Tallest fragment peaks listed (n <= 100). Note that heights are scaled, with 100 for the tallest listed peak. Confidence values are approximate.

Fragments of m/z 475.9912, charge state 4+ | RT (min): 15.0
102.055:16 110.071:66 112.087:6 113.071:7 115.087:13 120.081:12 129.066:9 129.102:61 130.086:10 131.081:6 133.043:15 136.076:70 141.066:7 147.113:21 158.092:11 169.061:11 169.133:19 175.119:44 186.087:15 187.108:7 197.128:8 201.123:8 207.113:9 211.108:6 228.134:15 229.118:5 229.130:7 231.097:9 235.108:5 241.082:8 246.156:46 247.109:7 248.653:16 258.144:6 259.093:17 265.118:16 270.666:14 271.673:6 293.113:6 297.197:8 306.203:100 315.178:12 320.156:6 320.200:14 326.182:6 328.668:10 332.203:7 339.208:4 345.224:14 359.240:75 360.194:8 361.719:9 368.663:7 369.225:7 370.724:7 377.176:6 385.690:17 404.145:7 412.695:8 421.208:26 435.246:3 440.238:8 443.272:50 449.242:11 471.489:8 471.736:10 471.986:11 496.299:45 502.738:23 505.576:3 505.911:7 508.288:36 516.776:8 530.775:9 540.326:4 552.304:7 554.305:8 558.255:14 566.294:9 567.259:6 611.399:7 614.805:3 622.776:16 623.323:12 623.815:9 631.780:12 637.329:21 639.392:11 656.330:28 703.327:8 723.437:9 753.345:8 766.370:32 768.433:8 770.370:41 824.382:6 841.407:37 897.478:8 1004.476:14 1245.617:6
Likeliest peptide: GTRKPVEEYANC(+57.02)HLAR (99%)
PTMs: carbamidomethylation on C12 | Monoisotopic mass: 1899.9374 Da | Bonds covered: 13 of 15 | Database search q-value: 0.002 | Taxon: Homo sapiens
Fragment matches:
* 102.055 = immonium E
* 110.071 = immonium H
* 112.087 = immonium R-NH3
* 131.081 = a2+
* 133.043 = immonium C(cam)
* 136.076 = immonium Y
* 141.066 = b2-H2O+
* 158.092 = b3++
* 169.133 = PV-CO internal
* 175.119 = y1+
* 186.087 = AN internal
* 197.128 = PV internal
* 201.123 = VE-CO internal
* 207.113 = YA-CO internal
* 211.108 = VE-H2O internal
* 229.118 = VE internal
* 229.130 = y2-NH3+
* 231.097 = EE-CO internal
* 235.108 = YA internal
* 241.082 = EE-H2O internal
* 246.156 = y2+
* 248.653 = y4++
* 259.093 = EE internal
* 265.118 = EY-CO internal
* 270.666 = b5++
* 293.113 = EY internal
* 315.178 = b3+
* 320.156 = y5-NH3++
* 320.200 = b6++
* 328.668 = y5++
* 359.240 = y3+
* 377.176 = y6-NH3++
* 385.690 = y6++
* 412.695 = y7-NH3++
* 421.208 = y7++
* 440.238 = b8-H2O++
* 443.272 = b4+
* 449.242 = b8++
* 471.489 = parent-H2O++++
* 471.736 = parent-NH3++++
* 471.986 = parent-NH3++++ isotope
* 496.299 = y4+
* 502.738 = y8++
* 530.775 = b9++
* 540.326 = b5+
* 558.255 = y9-H2O++
* 566.294 = b10++
* 567.259 = y9++
* 611.399 = a6+
* 614.805 = b11-NH3++
* 622.776 = y10-H2O++
* 631.780 = y10++
* 639.392 = b6+
* 656.330 = y5+
* 703.327 = b12++
* 753.345 = y6-NH3+
* 768.433 = b7+
* 770.370 = y6+
* 824.382 = y7-NH3+
* 841.407 = y7+
* 897.478 = b8+
* 1004.476 = y8+
* 1245.617 = b11+

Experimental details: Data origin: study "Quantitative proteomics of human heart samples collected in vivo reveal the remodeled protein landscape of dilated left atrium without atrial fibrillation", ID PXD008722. Material from Homo sapiens was analysed. Experimental condition: material: right atrium biopsy; clinical group: mitral valve regurgitation; fraction: 9. The digest was prepared with trypsin. MS2 spectra: HCD, acquired on Q Exactive.